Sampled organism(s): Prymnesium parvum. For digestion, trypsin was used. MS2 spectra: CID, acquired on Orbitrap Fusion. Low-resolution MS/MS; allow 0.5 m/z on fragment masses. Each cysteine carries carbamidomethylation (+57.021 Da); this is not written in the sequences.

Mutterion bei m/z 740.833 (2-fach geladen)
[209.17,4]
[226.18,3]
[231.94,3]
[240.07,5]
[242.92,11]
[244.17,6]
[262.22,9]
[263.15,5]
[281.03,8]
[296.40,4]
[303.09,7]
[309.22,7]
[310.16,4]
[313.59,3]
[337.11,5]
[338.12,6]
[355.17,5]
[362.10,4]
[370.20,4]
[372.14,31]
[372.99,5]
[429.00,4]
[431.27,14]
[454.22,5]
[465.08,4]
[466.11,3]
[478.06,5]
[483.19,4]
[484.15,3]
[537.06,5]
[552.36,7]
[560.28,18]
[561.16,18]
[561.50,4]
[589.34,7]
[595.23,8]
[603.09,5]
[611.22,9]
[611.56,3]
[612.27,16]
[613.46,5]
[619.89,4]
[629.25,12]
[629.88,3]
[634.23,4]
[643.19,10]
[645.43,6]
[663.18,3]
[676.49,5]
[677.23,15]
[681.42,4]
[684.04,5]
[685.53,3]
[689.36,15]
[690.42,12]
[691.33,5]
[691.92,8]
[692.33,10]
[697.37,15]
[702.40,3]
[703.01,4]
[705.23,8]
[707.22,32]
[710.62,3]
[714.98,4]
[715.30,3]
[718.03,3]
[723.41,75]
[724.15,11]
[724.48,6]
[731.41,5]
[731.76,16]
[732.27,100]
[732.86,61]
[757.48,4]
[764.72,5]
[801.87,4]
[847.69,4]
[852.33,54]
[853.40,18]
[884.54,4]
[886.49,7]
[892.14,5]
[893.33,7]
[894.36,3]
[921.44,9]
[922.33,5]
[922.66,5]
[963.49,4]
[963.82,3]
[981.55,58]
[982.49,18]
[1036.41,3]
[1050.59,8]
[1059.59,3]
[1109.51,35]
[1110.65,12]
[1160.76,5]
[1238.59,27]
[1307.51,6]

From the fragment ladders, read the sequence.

The precursor has m/z 740.833 and charge 2+, which gives a neutral mass of 1479.651 Da.

y ions in order from the C-terminus, measured from water plus a proton (19.018):
y2 303.09: +284.07 = tentatively F + H, or H + M(+15.99), or K/Q + R, order unknown
y3 431.27: +128.18 = K/Q
y4 560.28: +129.01 = E
y5 689.36: +129.08 = E
y6 852.33: +162.97 = Y
y7 981.55: +129.22 = E
y8 1109.51: +127.96 = K/Q
y9 1238.59: +129.08 = E
Remaining mass between the last y ion and MH+: 242.07 = tentatively E + L/I, or K/Q + N, order unknown

b series, reading in from the N-terminus, initial value a proton (1.007):
b ion 372.14: +371.13 = a stretch of undetermined residues
b ion 629.25: +257.11 = tentatively A + W, or C(+57.02) + P, or E + K/Q, or R + T, order unknown
b ion 921.44: +292.19 = tentatively E + Y, order unknown

These steps get as far as [gap 242.07]E(K/Q)EYEE(K/Q)[gap 284.07], leaving the gaps open.

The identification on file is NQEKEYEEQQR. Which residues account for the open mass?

242.07 = NQ (calculated 242.102)
284.07 = QR (calculated 284.160)
Total: 1479.659 Da calculated, 1479.651 Da from the precursor.

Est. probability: 99%
Marked peaks: y2 = 303.09; y3 = 431.27; y4 = 560.28; y5 = 689.36; y6 = 852.33; y7 = 981.55; y8 = 1109.51; y9 = 1238.59; b3 = 372.14; b5 = 629.25; b7 = 921.44; y7-H2O = 963.49; b2-NH3 = 226.18; b3-NH3 = 355.17; b4-NH3 = 483.19; b5-H2O = 611.22; b5-NH3 = 612.27; parent-H2O 2+ = 732.27; b3 isotope = 372.99; b5-NH3 isotope = 613.46; y6 isotope = 853.40; b7 isotope = 922.33; y7 isotope = 982.49; y8 isotope = 1110.65